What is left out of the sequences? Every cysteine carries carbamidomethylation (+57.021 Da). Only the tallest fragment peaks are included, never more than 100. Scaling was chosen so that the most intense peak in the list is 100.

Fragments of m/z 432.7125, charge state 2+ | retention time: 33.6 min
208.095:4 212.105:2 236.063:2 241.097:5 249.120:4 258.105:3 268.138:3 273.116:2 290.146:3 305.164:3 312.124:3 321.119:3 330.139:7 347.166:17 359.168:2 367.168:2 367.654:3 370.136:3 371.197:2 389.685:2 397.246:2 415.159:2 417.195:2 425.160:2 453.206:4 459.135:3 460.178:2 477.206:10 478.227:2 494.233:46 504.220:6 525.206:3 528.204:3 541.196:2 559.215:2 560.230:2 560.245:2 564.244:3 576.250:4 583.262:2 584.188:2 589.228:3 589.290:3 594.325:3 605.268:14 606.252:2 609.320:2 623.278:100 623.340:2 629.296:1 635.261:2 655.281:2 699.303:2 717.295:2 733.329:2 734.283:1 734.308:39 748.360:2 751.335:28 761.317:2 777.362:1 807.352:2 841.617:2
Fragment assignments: 290.15 is y2, 347.17 is y3, 494.23 is y4, 623.28 is y5, 751.34 is y6, 371.20 is b3, 273.12 is y2-NH3, 330.14 is y3-NH3, 477.21 is y4-NH3, 605.27 is y5-H2O, 606.25 is y5-NH3, 733.33 is y6-H2O, 734.31 is y6-NH3, 367.17 is y6-H2O^2+, 367.65 is y6-NH3^2+
Peptide: LQEFGDR
Reliability: 99%
Matched intensity: 70%; Observed mass: 863.410 Da; Residues whose order the peaks leave open: D6-R7

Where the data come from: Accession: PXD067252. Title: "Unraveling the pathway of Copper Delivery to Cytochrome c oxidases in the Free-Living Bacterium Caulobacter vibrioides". The biological material was derived from Caulobacter vibrioides NA1000. Conditions of this sample: strain: NA1000; material: whole cells. Digest: trypsin. The data come from timsTOF Pro.